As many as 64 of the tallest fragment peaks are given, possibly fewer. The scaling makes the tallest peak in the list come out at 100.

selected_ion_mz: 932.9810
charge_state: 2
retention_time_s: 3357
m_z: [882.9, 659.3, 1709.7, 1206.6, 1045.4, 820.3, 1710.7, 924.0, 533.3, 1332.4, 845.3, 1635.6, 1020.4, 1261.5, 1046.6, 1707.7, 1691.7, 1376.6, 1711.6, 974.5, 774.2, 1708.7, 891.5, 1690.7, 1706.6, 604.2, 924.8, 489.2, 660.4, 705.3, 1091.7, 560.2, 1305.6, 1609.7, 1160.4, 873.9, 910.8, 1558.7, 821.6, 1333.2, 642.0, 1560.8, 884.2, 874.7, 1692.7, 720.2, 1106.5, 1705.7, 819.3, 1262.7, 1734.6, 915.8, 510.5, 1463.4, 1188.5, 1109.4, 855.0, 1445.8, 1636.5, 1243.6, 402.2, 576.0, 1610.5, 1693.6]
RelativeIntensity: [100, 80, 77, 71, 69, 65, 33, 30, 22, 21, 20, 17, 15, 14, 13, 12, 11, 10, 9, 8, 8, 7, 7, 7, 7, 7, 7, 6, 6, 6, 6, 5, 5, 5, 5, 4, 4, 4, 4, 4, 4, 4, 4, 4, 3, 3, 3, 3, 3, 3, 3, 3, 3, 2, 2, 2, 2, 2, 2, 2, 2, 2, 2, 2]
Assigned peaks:
659.3,y6
1206.6,b8
1045.4,y10
820.3,b4
924.0,parent-H2O^2+
533.3,b1
1332.4,y13
845.3,y8
1020.4,b6
1261.5,y12
1046.6,y10 13C
1376.6,b10
974.5,y9
774.2,y7
891.5,b5
1690.7,b13
489.2,y4
660.4,y6 13C
705.3,b3
560.2,y5
1305.6,b9
1160.4,y11
1558.7,b12-H2O
1262.7,y12 13C
1188.5,b8-H2O
1243.6,y12-H2O
402.2,y3
Match: [+304.2071]-K[+100.0160]ATDAEADVASLNR
Estimated probability: 0.90
Alternative assignments: none
Chemical formula: C71[13C]7H130N20[15N]2O30 | Share of listed intensity explained: 58% | Bonds covered: 12 of 13 | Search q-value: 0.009

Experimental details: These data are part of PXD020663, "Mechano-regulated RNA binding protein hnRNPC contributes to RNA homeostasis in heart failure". Organism(s): Homo sapiens. Proteolysis was carried out with trypsin. Instrument and fragmentation method: Orbitrap Fusion Lumos, CID. Fragment m/z values are accurate only to about 0.5.